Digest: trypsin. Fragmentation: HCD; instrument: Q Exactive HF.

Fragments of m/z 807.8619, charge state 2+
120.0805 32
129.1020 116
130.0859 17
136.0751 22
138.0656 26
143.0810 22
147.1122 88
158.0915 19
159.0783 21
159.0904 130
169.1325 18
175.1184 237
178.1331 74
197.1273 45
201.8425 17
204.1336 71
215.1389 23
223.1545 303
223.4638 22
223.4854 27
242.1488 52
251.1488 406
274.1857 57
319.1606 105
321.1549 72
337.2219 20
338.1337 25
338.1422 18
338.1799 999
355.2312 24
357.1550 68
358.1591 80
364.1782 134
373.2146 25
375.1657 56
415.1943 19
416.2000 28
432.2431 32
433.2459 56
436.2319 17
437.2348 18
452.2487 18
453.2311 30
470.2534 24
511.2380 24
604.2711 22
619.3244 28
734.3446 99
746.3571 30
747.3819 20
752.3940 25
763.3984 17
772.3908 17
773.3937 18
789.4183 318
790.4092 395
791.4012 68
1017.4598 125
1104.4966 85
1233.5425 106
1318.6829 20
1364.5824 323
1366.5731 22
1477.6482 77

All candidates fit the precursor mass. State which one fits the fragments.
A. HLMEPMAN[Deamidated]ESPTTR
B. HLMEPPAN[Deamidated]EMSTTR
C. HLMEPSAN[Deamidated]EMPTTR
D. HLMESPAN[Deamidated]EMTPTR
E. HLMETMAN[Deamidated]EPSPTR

Which one? D, HLMESPAN[Deamidated]EMTPTR.

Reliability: very likely
Fragment annotation:
y1-NH3	158.0915
y1	175.1184
a2	223.1545
b2	251.1488
b3-H2O	364.1782
y3	373.2146
b4	511.2380
y6	734.3446
y9	1017.4598
y10	1104.4966
y11	1233.5425
y12	1364.5824
y13	1477.6482